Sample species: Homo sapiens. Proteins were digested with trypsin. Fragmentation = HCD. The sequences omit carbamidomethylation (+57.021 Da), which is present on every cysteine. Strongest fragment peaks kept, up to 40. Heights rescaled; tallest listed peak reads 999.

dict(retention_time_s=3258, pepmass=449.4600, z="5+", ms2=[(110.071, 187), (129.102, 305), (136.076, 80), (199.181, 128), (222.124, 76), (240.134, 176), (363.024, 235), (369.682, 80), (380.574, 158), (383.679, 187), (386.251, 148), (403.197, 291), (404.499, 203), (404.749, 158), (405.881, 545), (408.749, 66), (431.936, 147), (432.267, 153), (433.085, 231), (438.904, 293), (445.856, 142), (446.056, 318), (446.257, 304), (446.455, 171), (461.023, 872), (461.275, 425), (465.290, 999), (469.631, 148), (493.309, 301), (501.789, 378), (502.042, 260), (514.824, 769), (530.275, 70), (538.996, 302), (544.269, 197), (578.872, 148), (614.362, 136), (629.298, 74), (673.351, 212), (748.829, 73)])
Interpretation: (-17.03)-QKYPEHAIHKVLQLMLRR - firm, 99%
PTMs: cyclisation to pyroglutamate on the N-terminus
Chemical formula: C102H167N31O24S
Theoretical neutral mass: 2242.2521 Da
Mass error: +5.1 ppm
Backbone bonds with an ion: 10 of 17
Source protein: DNA replication licensing factor MCM5 (MCM5, P33992)
Observed mass: 2242.264 Da
Stretches of unproven order: Q1-K2, P4-E5, Q13-R18
Fragment ions:
- y7^2, 465.29
- y8^2, 514.82
- b10^3, 405.88
- p-NH3^5, 446.06
- p-NH3^5+i, 446.26
- y13^3, 539.00
- y12^3, 493.31
- b11^3, 438.90
- b3, 403.20
- b9^2, 544.27
- Imm-H, 110.07
- b6^2, 383.68
- b2, 240.13
- p-NH3^5+2i, 446.46
- y10^3+i, 432.27
- y9^2, 578.87
- y9^3, 386.25
- y11^3, 469.63
- y10^3, 431.94
- p-H2O^5, 445.86
- y15^3, 614.36
- Imm-Y, 136.08
- b2-H2O, 222.12
- b5, 629.30
- y6^2, 408.75